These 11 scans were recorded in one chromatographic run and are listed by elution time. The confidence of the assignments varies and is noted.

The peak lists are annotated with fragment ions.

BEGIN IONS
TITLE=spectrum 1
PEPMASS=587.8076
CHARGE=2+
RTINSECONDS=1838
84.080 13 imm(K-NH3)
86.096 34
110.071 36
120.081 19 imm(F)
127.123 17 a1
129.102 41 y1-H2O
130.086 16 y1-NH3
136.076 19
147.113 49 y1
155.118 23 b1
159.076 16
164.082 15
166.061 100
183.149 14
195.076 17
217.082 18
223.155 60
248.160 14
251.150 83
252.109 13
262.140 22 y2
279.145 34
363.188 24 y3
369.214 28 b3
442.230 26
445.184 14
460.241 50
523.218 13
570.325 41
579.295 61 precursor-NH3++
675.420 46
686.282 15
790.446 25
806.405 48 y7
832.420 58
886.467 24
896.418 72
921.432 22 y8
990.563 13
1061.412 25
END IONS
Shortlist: {"(+26)-KVDPQAFTDK": "good"}
Modified residues: an acetaldehyde adduct on the N-terminus

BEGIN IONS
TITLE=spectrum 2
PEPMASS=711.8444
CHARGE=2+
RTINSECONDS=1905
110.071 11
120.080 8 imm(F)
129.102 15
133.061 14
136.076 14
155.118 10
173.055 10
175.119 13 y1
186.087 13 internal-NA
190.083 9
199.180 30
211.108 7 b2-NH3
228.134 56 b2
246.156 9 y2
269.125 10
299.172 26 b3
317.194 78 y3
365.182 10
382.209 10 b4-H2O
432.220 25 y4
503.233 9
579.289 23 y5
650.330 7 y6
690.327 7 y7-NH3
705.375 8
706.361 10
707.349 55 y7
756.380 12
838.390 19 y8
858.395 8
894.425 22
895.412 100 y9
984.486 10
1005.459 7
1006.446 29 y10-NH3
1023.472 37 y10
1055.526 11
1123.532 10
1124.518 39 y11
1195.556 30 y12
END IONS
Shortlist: {"INATQGMGAFN(deam)AAR": "firm"}
Modified residues: deamidation on N11
Chemical formula: C59H95N19O20S

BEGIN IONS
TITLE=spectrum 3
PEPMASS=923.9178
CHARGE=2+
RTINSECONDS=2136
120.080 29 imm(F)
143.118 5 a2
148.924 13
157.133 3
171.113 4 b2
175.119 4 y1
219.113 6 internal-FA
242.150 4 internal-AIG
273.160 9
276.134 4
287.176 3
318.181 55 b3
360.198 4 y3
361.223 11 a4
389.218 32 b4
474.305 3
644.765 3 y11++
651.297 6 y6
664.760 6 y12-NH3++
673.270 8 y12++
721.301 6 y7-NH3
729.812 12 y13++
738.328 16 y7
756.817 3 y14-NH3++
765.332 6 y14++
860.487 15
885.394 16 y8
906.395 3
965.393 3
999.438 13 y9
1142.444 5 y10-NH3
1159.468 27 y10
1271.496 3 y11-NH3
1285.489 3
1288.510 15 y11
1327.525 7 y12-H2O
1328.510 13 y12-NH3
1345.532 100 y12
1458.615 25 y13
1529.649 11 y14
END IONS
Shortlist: {"GLFAIGEC(cam)NFSD(-h2o)HGANR": "good"}
Modified residues: carbamidomethylation on C8 and dehydration on D12
Chemical formula: C79H115N25O25S

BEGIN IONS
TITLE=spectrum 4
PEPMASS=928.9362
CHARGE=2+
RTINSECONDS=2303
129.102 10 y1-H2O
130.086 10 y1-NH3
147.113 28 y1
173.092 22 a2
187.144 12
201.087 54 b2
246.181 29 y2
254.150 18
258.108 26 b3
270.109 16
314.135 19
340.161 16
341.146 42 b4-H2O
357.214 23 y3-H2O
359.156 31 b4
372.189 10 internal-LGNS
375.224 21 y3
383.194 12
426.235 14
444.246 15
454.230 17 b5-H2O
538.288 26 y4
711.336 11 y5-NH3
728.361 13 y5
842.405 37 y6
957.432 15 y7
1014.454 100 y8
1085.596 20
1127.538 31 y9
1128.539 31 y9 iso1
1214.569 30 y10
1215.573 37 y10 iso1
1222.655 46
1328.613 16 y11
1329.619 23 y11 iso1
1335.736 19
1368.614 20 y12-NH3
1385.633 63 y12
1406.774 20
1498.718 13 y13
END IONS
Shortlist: {"AEGTLGNSIGDNW(kyn)YEVK": "good"}
Modified residues: oxidation to kynurenine on W13
Chemical formula: C80H121N21O30

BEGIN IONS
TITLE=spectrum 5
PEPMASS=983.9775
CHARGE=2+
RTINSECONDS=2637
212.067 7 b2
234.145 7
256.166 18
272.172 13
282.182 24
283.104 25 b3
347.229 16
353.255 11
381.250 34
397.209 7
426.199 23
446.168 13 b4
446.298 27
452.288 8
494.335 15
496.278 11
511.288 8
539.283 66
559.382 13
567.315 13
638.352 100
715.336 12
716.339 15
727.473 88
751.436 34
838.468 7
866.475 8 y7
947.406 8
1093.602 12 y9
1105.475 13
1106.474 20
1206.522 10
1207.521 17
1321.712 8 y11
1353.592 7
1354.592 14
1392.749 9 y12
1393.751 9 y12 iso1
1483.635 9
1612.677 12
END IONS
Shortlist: {"ND(-h2o)AYEADINLYETGLKR": "tentative"}

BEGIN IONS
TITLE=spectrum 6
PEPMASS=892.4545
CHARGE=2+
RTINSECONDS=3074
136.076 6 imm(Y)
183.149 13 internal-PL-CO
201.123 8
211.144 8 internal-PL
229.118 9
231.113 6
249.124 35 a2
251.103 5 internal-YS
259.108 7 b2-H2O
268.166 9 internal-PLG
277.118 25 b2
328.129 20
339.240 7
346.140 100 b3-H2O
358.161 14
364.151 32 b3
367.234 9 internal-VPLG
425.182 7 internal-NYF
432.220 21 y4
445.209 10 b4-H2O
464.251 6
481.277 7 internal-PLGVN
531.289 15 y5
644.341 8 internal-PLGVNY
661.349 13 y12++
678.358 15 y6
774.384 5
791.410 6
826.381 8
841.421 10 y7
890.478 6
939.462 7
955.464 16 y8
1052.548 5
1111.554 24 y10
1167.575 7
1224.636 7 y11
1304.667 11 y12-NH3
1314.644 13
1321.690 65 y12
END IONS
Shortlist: {"(ac)-AYSVPLGVNYFVGNNK": "good"}
Modified residues: acetylation on the N-terminus
Chemical formula: C83H122N20O24

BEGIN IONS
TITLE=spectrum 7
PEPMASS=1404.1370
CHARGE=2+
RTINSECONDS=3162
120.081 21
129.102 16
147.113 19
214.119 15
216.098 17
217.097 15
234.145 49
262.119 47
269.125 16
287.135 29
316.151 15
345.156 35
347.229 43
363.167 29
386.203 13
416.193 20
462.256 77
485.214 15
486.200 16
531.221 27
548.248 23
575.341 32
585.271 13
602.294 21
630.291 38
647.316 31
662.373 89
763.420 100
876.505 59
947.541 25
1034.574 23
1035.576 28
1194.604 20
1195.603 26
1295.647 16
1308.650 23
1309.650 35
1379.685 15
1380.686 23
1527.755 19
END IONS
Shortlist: unknown

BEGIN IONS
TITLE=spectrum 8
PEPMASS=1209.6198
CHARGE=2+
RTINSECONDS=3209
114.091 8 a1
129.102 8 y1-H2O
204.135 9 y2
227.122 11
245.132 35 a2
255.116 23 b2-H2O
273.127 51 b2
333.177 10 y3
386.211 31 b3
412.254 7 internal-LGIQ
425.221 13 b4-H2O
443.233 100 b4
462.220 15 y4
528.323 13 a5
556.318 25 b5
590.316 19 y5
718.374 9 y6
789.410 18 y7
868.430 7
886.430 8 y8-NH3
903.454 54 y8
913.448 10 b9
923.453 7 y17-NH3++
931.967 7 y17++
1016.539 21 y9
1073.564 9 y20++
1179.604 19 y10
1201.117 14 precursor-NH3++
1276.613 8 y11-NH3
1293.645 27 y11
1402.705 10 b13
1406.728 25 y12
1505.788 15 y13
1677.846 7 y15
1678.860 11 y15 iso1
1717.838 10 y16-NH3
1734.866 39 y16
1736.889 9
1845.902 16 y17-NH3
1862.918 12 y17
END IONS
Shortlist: {"(ac)-VMLGIQGGDVLNYINAQKEEGK": "good"}
Modified residues: acetylation on the N-terminus
Chemical formula: C105H172N28O35S

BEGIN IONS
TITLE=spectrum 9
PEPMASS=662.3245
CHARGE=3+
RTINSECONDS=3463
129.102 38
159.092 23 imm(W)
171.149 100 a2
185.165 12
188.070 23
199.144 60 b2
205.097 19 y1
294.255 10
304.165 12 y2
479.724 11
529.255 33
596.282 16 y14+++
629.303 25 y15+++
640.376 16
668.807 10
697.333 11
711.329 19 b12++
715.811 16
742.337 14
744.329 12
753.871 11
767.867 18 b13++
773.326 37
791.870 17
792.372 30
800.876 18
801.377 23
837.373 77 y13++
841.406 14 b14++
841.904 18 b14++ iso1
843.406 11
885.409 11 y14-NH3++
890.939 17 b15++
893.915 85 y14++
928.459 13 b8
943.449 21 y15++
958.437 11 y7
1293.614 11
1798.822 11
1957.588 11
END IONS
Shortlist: {"VVIKDEEDVDQILFVW plus a calcium ion in place of two protons (+37.947 Da), site not determined": "good"}

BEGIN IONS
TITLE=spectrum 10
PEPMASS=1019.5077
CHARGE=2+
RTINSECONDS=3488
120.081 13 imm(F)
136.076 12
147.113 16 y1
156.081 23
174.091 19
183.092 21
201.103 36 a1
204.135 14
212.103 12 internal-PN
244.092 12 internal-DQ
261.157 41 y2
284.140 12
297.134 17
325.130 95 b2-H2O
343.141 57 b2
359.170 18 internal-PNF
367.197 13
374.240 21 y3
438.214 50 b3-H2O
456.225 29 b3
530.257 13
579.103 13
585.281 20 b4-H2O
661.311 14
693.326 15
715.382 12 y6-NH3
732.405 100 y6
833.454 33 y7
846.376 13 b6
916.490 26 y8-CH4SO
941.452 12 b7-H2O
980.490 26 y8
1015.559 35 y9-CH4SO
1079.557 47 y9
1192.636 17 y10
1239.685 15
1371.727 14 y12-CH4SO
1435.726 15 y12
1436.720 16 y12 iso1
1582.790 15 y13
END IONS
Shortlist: {"(ac)-WNLFDQIVM(ox)TPNFLNK": "good"}
Modified residues: acetylation on the N-terminus and oxidation on M9
Chemical formula: C95H140N22O26S

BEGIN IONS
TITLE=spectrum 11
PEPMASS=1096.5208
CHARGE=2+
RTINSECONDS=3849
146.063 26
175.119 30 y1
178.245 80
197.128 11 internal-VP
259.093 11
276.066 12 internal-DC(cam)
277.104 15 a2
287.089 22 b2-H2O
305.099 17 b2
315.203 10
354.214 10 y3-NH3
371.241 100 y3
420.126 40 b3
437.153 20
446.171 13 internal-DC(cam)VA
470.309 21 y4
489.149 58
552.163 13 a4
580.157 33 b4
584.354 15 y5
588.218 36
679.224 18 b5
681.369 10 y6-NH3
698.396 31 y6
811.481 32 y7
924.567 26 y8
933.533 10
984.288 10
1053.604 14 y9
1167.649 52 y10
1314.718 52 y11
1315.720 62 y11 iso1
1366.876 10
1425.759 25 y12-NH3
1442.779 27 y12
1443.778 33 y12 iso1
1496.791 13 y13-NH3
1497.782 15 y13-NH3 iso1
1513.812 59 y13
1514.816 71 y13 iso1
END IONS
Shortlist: {"(+26)-MM(ox)DC(cam)VAQFNELLNNVPVR": "tentative", "(+26)-M(ox)MDC(cam)VAQFNELLNNVPVR": "speculative"}

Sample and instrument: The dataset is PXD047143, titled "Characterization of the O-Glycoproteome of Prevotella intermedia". The sample was prepared from Prevotella intermedia ATCC 25611 = DSM 20706. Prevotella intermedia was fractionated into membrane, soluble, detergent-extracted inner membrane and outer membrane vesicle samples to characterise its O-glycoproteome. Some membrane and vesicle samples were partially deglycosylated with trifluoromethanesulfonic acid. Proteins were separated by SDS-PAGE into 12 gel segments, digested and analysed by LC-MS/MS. The sample: strain: ATCC 25611. The protein sample was treated with trypsin for digestion. Measurements were performed with Orbitrap Fusion Lumos as the instrument.